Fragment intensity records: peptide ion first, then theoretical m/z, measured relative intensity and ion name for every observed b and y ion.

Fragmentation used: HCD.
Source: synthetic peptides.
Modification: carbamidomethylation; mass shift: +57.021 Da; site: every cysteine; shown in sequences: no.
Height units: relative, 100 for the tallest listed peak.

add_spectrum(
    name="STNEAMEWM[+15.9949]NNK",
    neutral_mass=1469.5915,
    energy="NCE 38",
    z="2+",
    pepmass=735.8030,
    peak_list=[(375.199, 100, "y3"), (522.234, 67, "y4"), (708.313, 67, "y5"), (968.396, 51, "y7"), (261.156, 49, "y2"), (189.087, 46, "b2"), (837.356, 40, "y6"), (432.173, 34, "b4"), (303.130, 28, "b3"), (1039.434, 28, "y8"), (147.113, 23, "y1"), (503.210, 14, "b5"), (1168.476, 5, "y9")]
)

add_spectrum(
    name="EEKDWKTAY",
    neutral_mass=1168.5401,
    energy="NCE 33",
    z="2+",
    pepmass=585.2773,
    peak_list=[(182.081, 100, "y1"), (253.118, 56, "y2"), (482.261, 33, "y4"), (456.235, 29, "y7++"), (668.340, 28, "y5"), (783.367, 25, "y6"), (911.462, 23, "y7"), (502.214, 20, "b4"), (688.294, 17, "b5"), (494.740, 14, "b8++"), (816.389, 11, "b6"), (259.092, 9, "b2"), (520.756, 8, "y8++"), (354.166, 7, "y3"), (988.473, 6, "b8"), (917.436, 4, "b7"), (387.187, 3, "b3"), (459.222, 3, "b7++"), (408.698, 2, "b6++")]
)

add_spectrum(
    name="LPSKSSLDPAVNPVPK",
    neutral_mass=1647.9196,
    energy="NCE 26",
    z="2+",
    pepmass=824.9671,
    peak_list=[(244.166, 100, "y2"), (821.488, 86, "y8"), (828.446, 69, "b8"), (768.425, 44, "y15++"), (1405.769, 42, "b14"), (1209.647, 27, "b12"), (1223.663, 27, "y12"), (936.515, 25, "y9"), (440.287, 20, "y4"), (1095.604, 19, "b11"), (703.388, 18, "b14++"), (426.271, 17, "b4"), (605.327, 17, "b12++"), (554.330, 15, "y5"), (1136.631, 15, "y11"), (713.419, 14, "b7"), (653.854, 12, "b13++"), (676.383, 10, "y13++"), (513.303, 6, "b5"), (600.335, 6, "b6"), (719.899, 6, "y14++"), (211.144, 4, "b2"), (1438.790, 4, "y14")]
)